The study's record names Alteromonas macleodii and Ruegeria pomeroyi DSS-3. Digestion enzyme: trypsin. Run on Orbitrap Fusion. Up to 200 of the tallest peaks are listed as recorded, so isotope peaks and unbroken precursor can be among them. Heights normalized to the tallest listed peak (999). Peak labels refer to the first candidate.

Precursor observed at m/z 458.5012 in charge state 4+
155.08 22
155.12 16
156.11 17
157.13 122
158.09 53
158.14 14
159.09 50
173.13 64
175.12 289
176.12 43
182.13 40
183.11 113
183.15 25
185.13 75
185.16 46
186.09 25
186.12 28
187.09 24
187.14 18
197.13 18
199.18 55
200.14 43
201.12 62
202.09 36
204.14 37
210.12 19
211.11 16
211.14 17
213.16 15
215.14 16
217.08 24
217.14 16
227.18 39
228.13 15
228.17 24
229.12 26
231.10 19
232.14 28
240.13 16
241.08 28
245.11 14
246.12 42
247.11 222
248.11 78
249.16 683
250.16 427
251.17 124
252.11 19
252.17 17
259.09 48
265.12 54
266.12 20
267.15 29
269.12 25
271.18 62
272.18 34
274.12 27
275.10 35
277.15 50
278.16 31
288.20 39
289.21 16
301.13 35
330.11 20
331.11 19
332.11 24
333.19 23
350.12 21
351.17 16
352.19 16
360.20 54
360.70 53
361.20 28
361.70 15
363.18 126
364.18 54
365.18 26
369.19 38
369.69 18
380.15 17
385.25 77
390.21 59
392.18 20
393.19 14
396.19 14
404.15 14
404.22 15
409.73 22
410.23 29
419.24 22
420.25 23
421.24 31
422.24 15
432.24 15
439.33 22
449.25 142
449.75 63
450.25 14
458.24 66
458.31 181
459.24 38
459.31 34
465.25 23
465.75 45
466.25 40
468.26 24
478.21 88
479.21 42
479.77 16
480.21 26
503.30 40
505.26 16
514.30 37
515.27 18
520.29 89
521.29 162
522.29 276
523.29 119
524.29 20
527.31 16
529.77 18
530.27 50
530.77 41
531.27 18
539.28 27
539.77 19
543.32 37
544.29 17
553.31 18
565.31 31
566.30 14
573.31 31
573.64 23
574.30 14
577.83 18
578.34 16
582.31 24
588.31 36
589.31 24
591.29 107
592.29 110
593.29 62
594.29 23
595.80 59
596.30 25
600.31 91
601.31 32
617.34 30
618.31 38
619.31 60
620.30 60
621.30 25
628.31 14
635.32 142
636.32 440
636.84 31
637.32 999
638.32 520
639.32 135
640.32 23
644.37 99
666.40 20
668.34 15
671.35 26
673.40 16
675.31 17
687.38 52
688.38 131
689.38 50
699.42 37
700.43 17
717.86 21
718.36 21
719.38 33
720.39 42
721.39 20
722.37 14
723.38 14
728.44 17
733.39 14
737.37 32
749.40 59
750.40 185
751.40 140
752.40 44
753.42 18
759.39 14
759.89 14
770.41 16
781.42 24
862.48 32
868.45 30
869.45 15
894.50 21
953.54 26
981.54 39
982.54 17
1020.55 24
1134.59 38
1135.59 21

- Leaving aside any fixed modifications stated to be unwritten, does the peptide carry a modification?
  The answer is no.

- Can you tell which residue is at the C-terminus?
  Arginine, written R.

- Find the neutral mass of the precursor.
  The neutral mass is 1829.976 Da, from (m/z − 1.00728) × 4.

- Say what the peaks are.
  175.12  y1 +R
288.20  y2 +I
385.25  y3 +P
514.30  y4 +E
699.42  y6 +GK
862.48  y7 +Y
1020.55  y9 +SA
1134.59  y10 +N
636.32  y11^2 +H
717.86  y12^2 +Y
573.31  y15^3 +ALV
185.13  b2 +IA
515.27  b14^3
158.09  y1-17
271.18  y2-17
157.13  a2
158.14  a2 M+1
176.12  y1 M+1
289.21  y2 M+1
700.43  y6 M+1
718.36  y12^2 M+1
1135.59  y10 M+1

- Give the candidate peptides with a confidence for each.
  IALVYHNSAYGKEPIR 0.99

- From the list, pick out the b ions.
  b2 and b14.

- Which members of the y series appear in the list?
  y1, y2, y3, y4, y6, y7, y9, y10, y11, y12 and y15.

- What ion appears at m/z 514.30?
  The annotation at m/z 514.30 is y4, which stands for the last 4 residues (EPIR), charge 1+.